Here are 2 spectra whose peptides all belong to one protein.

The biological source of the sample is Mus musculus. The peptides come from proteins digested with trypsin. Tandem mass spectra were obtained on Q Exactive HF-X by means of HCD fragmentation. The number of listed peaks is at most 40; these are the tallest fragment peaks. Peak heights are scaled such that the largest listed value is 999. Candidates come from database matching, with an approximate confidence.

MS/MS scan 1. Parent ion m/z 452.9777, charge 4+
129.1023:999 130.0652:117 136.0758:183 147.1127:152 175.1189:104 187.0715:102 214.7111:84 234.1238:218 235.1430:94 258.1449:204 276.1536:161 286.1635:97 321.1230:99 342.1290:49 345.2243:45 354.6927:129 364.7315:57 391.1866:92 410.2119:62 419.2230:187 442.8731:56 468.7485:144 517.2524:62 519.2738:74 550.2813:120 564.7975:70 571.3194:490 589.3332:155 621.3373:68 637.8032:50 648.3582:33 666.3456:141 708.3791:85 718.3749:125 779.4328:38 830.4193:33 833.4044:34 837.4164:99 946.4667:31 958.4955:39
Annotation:
147.1127  y1 +K
276.1536  y2 +E
391.1866  y3 +D
519.2738  y4 +K
666.3456  y5 +F
779.4328  y6 +L
517.2524  y12^3+
129.1023  y1-H2O
258.1449  y2-H2O
830.4193  y13-H2O^2+
Suggested sequence: MKPEDKDWLFKDEK
Assignment confidence: 99%
Other contenders: none

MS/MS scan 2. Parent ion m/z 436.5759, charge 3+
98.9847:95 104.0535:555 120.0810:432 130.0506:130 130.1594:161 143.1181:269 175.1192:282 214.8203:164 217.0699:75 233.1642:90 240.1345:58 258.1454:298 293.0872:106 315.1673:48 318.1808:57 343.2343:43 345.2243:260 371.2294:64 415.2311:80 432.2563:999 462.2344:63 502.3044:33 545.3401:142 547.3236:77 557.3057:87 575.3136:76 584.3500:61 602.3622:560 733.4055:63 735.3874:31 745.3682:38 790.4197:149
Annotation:
175.1192  y1 +R
345.2243  y3 +GI
432.2563  y4 +S
545.3401  y5 +L
602.3622  y6 +G
733.4055  y7 +M
790.4197  y8 +G
258.1454  b3 +SGL
371.2294  b4 +L
575.3136  b6 +FG
415.2311  y4-NH3
584.3500  y6-H2O
240.1345  b3-H2O
557.3057  b6-H2O
745.3682  b8-H2O
343.2343  a4
547.3236  a6
315.1673  GLSG internal
318.1808  LFG internal
104.0535  immonium M
120.0810  immonium F
Suggested sequence: SGLLFGMGLSGIR
Assignment confidence: 99%
Other contenders: none

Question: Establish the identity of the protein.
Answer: Ankyrin repeat domain-containing protein 11 (Ankrd11, E9Q4F7).